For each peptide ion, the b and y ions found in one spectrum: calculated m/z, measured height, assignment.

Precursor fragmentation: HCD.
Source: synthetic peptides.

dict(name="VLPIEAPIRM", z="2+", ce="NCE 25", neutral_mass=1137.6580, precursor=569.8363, masses=[213.160,463.760,516.296,520.302,587.333,716.376,829.460,926.513], heights=[500,10000,300,300,400,1100,200,1300], label=["b2","y8(2+)","y4","y9(2+)","y5","y6","y7","y8"])

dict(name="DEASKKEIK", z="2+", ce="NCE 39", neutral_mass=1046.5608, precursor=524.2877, masses=[147.113,245.077,260.197,316.114,366.734,389.239,402.253,403.146,517.334,645.429,659.336,732.461,788.378,803.499,901.463], heights=[10000,6802,3301,1200,1100,900,2600,600,1899,1000,600,2500,1801,3000,800], label=["y1","b2","y2","b3","y6(2+)","y3","y7(2+)","b4","y4","y5","b6","y6","b7","y7","b8"])

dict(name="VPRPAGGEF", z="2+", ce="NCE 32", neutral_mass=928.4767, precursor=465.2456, masses=[166.086,197.128,295.129,318.185,353.230,382.706,415.711,521.319,577.262,578.341,635.362,733.363,764.405,830.416], heights=[10000,200,200,300,1300,400,2100,600,900,1000,4900,1600,9902,6201], label=["y1","b2","y2","b7(2+)","b3","b8(2+)","y8(2+)","b5","y6","b6","b7","y7","b8","y8"])

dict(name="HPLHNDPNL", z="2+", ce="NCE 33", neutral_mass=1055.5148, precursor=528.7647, masses=[132.102,235.119,243.135,246.145,300.156,343.198,348.203,357.670,406.196,458.225,463.217,485.262,599.305,709.326,714.332,811.385,822.410,919.463,925.427], heights=[400,2100,200,1300,1100,4199,1300,10000,1899,400,2300,1000,900,700,4900,300,200,1899,700], label=["y1","b2","b4(2+)","y2","b5(2+)","y3","b3","b6(2+)","b7(2+)","y4","b8(2+)","b4","b5","y6","b6","b7","y7","y8","b8"])